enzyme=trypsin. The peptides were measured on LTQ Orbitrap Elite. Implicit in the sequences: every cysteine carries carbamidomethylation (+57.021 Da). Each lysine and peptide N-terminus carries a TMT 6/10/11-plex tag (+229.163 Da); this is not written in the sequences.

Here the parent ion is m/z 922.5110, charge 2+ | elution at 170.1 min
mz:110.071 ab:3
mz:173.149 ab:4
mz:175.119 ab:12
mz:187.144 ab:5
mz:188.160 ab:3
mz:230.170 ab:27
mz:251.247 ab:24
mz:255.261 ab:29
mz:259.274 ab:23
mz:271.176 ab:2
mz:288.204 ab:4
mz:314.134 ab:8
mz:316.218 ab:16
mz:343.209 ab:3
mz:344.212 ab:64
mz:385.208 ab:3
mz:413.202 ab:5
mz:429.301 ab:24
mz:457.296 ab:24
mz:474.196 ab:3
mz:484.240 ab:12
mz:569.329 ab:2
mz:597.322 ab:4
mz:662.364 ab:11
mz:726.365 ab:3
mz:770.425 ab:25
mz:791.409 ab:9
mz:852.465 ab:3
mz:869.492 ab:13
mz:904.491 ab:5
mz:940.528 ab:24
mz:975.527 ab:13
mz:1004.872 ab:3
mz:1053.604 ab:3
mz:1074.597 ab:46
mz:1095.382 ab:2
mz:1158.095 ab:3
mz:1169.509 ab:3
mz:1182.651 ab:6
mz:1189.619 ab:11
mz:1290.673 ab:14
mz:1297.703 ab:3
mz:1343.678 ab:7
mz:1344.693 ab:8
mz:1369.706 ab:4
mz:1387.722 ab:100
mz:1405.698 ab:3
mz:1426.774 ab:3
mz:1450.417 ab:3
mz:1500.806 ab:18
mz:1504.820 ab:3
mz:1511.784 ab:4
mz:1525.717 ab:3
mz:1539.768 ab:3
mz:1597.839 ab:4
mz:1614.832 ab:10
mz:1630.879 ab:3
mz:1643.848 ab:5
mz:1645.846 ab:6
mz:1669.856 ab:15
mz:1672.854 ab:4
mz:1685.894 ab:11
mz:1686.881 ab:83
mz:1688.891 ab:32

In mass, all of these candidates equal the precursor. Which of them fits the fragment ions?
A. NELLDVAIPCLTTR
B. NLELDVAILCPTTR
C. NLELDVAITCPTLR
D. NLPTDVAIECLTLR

D - NLPTDVAIECLTLR. Tally of matched b and y ions: 3 for A, 5 for B, 6 for C and 18 for D.

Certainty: 99%
Labelled peaks: {"y1": 175.119, "whole tag": 230.170, "y2-NH3": 271.176, "y2": 288.204, "int(PTD)": 314.134, "a1": 316.218, "b1": 344.212, "int(PTDV)": 413.202, "a2": 429.301, "b2": 457.296, "int(PTDVA)": 484.240, "int(PTDVAI)": 597.322, "y5": 662.364, "b5": 770.425, "y6": 791.409, "b6-NH3": 852.465, "b6": 869.492, "y7": 904.491, "b7": 940.528, "y8": 975.527, "b8": 1053.604, "y9": 1074.597, "b9": 1182.651, "y10": 1189.619, "y11": 1290.673, "y12-H2O": 1369.706, "y12": 1387.722, "y13": 1500.806}